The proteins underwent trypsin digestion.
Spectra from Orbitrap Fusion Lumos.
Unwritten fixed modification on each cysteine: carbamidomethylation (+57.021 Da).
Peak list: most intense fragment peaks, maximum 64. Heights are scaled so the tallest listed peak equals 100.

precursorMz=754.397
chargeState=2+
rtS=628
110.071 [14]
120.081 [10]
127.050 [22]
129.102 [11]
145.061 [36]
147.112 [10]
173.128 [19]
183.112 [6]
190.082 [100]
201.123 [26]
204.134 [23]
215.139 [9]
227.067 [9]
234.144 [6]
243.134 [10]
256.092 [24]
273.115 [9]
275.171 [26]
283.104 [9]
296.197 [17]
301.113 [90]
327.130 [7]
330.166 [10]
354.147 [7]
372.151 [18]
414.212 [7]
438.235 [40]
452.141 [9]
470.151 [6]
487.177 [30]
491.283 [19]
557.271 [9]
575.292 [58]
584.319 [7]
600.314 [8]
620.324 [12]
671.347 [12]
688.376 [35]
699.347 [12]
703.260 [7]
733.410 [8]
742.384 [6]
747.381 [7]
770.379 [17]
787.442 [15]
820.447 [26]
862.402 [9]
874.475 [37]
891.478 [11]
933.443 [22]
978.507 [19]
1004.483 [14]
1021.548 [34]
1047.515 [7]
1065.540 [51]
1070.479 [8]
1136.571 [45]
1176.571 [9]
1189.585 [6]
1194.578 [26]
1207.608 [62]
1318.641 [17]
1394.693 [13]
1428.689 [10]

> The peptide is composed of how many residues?
Number of residues: 15.

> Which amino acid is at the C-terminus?
Lysine [K].

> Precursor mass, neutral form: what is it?
Taking the proton mass 1.00728 off the m/z and then multiplying by 2 gives 1506.779 Da.

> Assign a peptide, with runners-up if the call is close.
ISLESSASLEGSLSK (confident)

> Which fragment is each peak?
y1-18 (129.102), y1 (147.112), a2 (173.128), b2-18 (183.112), b2 (201.123), y2 (234.144), b3-18 (296.197), int. SLE (330.166), y5 (491.283), y6 (620.324), y7 (733.410), y8 (820.447), y9 (891.478), y10 (978.507), y11-18 (1047.515), y11 (1065.540), y12-18 (1176.571), y12 (1194.578), y14 (1394.693)

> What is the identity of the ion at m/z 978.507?
The identity of the m/z 978.507 peak is y10: the last 10 residues (SASLEGSLSK), charge 1+.

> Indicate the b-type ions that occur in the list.
b2.

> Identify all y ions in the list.
y1, y2, y5, y6, y7, y8, y9, y10, y11, y12 and y14.

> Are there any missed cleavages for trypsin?
No.